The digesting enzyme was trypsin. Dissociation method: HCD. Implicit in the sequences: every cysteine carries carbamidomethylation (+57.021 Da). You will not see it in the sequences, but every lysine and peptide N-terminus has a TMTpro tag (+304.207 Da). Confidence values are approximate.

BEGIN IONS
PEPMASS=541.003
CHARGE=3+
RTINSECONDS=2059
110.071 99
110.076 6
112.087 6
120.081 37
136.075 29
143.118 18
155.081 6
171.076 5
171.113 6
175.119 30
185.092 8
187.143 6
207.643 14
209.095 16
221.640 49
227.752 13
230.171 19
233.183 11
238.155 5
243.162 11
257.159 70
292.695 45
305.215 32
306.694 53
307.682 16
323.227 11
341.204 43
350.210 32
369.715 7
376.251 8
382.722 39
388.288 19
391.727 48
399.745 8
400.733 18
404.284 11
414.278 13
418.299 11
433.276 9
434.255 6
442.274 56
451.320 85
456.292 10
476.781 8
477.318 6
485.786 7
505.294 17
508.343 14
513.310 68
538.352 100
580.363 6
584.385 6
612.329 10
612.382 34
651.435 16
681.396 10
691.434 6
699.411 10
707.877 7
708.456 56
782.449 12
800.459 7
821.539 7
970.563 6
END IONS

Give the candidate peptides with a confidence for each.
HAVSTLGISK
Probability correct: 0.99
Alternative assignments: none

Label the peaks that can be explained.
110.071 Imm-H; 143.118 internal AV-28; 171.113 internal AV; 221.640 b1^2; 257.159 b2^2; 305.215 intact tag; 306.694 b3^2; 341.204 b4-18^2; 350.210 b4^2; 391.727 b5-18^2; 400.733 b5^2; 414.278 a1; 442.274 b1; 451.320 y1; 476.781 b7-18^2; 485.786 b7^2; 513.310 b2; 538.352 y2; 584.385 a3; 612.382 b3; 651.435 y3; 681.396 b4-18; 691.434 y4-17; 699.411 b4; 708.456 y4; 782.449 b5-18; 800.459 b5; 821.539 y5; 970.563 b7